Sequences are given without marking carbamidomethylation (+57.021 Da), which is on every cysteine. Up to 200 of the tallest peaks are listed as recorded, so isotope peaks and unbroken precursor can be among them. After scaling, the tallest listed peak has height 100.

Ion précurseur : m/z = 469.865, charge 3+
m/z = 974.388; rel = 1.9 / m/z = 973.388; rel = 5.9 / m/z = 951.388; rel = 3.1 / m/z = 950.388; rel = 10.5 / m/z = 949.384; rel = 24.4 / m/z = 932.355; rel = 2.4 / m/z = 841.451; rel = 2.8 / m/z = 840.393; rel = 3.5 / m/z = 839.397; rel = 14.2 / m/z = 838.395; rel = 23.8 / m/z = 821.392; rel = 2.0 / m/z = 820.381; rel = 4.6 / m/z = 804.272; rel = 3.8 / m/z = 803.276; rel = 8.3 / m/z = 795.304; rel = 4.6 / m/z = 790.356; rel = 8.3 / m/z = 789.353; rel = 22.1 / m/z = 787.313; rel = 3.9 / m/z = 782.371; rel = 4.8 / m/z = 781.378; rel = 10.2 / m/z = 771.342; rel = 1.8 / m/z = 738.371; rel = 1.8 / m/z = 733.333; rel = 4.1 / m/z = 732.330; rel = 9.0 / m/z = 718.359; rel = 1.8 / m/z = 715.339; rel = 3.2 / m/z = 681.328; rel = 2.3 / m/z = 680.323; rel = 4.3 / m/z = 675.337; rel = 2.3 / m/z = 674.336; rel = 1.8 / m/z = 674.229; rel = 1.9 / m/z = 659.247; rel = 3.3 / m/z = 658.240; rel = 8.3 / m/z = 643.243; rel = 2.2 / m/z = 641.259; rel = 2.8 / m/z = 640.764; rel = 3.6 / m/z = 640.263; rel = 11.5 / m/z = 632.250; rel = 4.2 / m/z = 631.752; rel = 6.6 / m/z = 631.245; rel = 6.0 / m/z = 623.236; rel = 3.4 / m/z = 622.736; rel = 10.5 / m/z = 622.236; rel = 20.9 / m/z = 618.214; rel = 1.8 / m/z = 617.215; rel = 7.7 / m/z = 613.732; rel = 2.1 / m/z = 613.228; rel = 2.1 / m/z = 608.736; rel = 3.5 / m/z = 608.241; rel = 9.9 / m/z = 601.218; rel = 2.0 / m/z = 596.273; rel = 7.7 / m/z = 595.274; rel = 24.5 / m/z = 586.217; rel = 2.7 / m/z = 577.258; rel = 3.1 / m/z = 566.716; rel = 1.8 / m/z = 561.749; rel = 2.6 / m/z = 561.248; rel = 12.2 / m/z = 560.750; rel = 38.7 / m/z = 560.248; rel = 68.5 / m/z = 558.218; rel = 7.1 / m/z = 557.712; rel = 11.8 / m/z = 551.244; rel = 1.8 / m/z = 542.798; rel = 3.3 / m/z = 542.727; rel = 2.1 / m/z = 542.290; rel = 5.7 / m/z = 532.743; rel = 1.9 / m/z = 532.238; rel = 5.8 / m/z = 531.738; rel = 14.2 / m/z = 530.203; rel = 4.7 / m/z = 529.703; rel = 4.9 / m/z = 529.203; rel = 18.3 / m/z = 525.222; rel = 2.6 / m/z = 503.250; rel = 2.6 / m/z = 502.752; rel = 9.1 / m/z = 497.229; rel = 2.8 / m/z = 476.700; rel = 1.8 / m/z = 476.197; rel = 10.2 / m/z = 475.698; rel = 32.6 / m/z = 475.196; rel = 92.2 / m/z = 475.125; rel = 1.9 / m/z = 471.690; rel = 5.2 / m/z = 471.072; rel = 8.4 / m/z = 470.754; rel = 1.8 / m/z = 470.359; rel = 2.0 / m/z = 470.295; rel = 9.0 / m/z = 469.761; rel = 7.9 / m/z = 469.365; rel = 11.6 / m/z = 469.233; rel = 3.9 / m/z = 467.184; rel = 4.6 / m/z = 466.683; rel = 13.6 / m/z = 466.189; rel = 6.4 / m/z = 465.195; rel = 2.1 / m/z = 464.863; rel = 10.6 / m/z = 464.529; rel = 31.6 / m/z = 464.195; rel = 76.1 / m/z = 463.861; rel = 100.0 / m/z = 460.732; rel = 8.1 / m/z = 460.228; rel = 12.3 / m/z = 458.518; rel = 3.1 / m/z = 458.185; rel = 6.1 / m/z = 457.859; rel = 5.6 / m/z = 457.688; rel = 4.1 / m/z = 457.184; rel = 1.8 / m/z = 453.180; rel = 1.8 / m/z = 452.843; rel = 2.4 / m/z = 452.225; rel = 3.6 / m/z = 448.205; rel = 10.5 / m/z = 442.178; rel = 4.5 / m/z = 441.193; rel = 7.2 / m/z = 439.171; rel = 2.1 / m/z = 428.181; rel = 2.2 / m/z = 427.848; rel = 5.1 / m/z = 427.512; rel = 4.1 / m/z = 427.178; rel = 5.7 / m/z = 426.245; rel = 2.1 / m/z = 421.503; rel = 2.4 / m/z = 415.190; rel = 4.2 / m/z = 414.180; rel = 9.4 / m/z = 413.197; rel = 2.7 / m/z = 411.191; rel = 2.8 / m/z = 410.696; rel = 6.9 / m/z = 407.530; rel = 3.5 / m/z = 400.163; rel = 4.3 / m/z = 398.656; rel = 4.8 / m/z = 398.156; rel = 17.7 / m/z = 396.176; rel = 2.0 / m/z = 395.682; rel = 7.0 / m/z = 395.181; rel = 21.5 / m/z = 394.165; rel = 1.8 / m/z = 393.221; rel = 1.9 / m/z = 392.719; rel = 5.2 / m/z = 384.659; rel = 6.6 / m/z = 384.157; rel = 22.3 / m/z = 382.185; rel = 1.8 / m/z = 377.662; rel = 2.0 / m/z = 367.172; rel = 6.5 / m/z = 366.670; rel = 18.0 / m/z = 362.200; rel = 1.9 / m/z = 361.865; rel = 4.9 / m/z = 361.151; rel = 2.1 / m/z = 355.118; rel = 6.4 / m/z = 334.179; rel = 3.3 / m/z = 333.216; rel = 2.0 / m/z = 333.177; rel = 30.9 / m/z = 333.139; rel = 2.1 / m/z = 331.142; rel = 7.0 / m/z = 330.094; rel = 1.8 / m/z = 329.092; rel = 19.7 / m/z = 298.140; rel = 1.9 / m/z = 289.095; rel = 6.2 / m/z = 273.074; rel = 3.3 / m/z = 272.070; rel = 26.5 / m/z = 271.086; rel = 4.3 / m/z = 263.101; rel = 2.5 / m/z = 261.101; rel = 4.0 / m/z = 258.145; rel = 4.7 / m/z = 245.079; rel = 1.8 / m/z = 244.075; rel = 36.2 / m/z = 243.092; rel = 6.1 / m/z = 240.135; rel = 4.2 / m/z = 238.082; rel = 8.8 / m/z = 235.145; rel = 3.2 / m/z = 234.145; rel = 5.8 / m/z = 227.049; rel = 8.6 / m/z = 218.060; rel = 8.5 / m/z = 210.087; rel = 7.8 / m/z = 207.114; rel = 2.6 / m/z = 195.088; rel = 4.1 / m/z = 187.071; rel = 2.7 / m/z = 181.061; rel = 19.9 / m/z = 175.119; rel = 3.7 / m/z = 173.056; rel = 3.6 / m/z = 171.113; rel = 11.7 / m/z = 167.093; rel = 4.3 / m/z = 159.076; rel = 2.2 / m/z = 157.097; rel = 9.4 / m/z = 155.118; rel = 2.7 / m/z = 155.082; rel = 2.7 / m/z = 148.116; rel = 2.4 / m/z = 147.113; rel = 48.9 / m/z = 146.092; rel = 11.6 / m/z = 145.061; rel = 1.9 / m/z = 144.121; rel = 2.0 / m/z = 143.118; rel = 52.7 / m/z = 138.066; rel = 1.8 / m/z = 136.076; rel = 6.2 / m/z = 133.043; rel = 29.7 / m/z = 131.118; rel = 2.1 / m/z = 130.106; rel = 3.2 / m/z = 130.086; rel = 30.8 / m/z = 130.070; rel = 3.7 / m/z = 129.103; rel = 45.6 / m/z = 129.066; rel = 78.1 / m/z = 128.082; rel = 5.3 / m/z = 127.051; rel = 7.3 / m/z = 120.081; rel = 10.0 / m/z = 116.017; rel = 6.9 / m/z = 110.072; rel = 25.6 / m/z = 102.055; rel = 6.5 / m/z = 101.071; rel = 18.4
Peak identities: 101.071 a1 | 102.055 imm(E) | 110.072 imm(H) | 120.081 imm(F) | 129.103 y1-H2O | 130.086 y1-NH3 | 130.106 y1-H2O iso1 | 133.043 imm(C(cam)) | 143.118 GL-CO internal | 144.121 GL-CO internal iso1 | 145.061 DG-CO internal | 147.113 y1 | 148.116 y1 iso1 | 159.076 GE-CO internal | 167.093 y3^2+ | 171.113 GL internal | 173.056 DG internal | 187.071 GE internal | 195.088 GH internal | 218.060 CG internal | 258.145 y2-H2O | 261.101 a2 | 263.101 FD internal | 271.086 b2-H2O | 272.070 b2-NH3 | 273.074 b2-NH3 iso1 | 289.095 b2 | 298.140 y5^2+ | 329.092 b3-NH3 | 330.094 b3-NH3 iso1 | 331.142 CGL internal | 333.177 y3 | 334.179 y3 iso1 | 355.118 CGH internal | 366.670 y6^2+ | 367.172 y6^2+ iso1 | 395.181 y7^2+ | 395.682 y7^2+ iso1 | 398.156 b7-H2O^2+ | 398.656 b7-H2O^2+ iso1 | 400.163 HFD internal | 427.178 y11^3+ | 427.512 y11^3+ iso1 | 427.848 y11^3+ iso2 | 428.181 y11^3+ iso3 | 441.193 b4-H2O | 442.178 b4-NH3 | 448.205 y4 | 457.184 GHFD internal | 463.861 parent-H2O^3+ | 464.195 parent-H2O^3+ iso1 | 464.529 parent-H2O^3+ iso2 | 464.863 parent-H2O^3+ iso3 | 466.189 y8-H2O^2+ | 466.683 y8-NH3^2+ | 467.184 y8-NH3^2+ iso1 | 471.690 b8-H2O^2+ | 475.196 y8^2+ | 475.698 y8^2+ iso1 | 476.197 y8^2+ iso2 | 476.700 y8^2+ iso3 | 529.203 b9-H2O^2+ | 529.703 b9-H2O^2+ iso1 | 530.203 b9-H2O^2+ iso2 | 531.738 y9^2+ | 532.238 y9^2+ iso1 | 532.743 y9^2+ iso2 | 551.244 y10-H2O^2+ | 557.712 b10-H2O^2+ | 558.218 b10-H2O^2+ iso1 | 560.248 y10^2+ | 560.750 y10^2+ iso1 | 561.248 y10^2+ iso2 | 561.749 y10^2+ iso3 | 566.716 b10^2+ | 577.258 y5-H2O | 595.274 y5 | 596.273 y5 iso1 | 601.218 b5-H2O | 622.236 b11-H2O^2+ | 622.736 b11-H2O^2+ iso1 | 623.236 b11-H2O^2+ iso2 | 631.245 b11^2+ | 631.752 y11-NH3^2+ | 632.250 y11-NH3^2+ iso1 | 640.263 y11^2+ | 640.764 y11^2+ iso1 | 658.240 b6-H2O | 659.247 b6-H2O iso1 | 732.330 y6 | 733.333 y6 iso1 | 771.342 y7-H2O | 789.353 y7 | 790.356 y7 iso1 | 795.304 b7-H2O | 932.355 y8-NH3 | 949.384 y8 | 950.388 y8 iso1 | 951.388 y8 iso2
Possible identities:
#1 QCGLCGHFDGEK 50%
#2 QCGICGHFDGEK 50%
The sequence fits with Ile and with Leu.

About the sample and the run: Organisms in this study: Caenorhabditis briggsae and Pristionchus pacificus. Sample details: material: whole animals (gravid adults); genotype: wild type; treatment: IgG control (rabbit IgG); time: adult; extract: immunoprecipitation. The peptides result from digestion with trypsin. Spectra were recorded on Q Exactive Plus using HCD fragmentation.